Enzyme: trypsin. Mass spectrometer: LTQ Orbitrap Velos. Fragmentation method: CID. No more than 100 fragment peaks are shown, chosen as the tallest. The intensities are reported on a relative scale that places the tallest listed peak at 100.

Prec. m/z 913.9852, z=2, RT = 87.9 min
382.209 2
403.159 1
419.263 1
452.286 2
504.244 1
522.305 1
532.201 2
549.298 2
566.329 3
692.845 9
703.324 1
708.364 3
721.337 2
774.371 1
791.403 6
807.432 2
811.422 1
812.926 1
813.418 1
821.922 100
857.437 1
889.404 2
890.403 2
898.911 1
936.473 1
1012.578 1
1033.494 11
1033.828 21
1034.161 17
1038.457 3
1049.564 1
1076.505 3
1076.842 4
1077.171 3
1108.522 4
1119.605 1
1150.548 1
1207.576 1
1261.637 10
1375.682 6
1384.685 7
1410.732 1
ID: LAPGINPDLEVGEFLSR 99%
Modified residues: none
Formula: C82H131N21O26
Theoretical neutral mass: 1825.9574 Da
Mass error: -0.9 ppm
Share of listed intensity explained: 56%
Backbone bonds with an ion: 9 of 16
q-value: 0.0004
Precursor neutral mass: 1825.956 Da
Order taken from the database: P3-I5, P7-D8, G12-E13, F14-R17
Fragment annotation:
y15++: 821.922
y11: 1261.637
y12: 1375.682
y6: 708.364
b6: 566.329
b5: 452.286
y7: 807.432
internal PGIN: 382.209
b6-NH3: 549.298
y8: 936.473
y4: 522.305
y15-NH3++: 813.418
y16++: 857.437
y9: 1049.564
y15-H2O++: 812.926
b11: 1119.605